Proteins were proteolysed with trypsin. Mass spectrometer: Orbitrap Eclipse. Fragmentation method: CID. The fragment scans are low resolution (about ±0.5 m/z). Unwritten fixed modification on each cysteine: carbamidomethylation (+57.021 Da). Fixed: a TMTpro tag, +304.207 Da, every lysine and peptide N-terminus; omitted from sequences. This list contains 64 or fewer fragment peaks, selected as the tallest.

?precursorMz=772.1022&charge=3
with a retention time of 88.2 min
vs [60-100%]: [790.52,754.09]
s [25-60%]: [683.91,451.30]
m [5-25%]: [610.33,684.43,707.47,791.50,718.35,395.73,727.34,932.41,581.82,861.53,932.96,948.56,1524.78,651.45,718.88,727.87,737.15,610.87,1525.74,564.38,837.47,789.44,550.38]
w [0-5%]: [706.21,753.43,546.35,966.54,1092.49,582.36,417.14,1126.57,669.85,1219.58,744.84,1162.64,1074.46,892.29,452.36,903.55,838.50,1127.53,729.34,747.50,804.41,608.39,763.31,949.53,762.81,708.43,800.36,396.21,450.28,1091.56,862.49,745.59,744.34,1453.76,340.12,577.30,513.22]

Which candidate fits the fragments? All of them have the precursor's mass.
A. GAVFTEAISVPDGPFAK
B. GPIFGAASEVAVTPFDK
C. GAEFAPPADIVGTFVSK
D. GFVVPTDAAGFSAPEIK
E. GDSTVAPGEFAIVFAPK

The answer is D.

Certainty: firm, 98%
Explained peaks:
y4^2 395.73
y1 451.30
y1 iso1 452.36
y2 564.38
b9^2 581.82
b3 608.39
b10^2 610.33
b11^2 683.91
b4 707.47
b4 iso1 708.43
b12-H2O^2 718.35
b12^2 727.34
b13-H2O^2 754.09
b13^2 762.81
y4 790.52
y4 iso1 791.50
y5 861.53
y5 iso1 862.49
y15^2 903.55
b16^2 932.41
y6 948.56
y6 iso1 949.53
b8 1091.56
b9 1162.64
b10 1219.58
b12 1453.76
b13 1524.78
b13 iso1 1525.74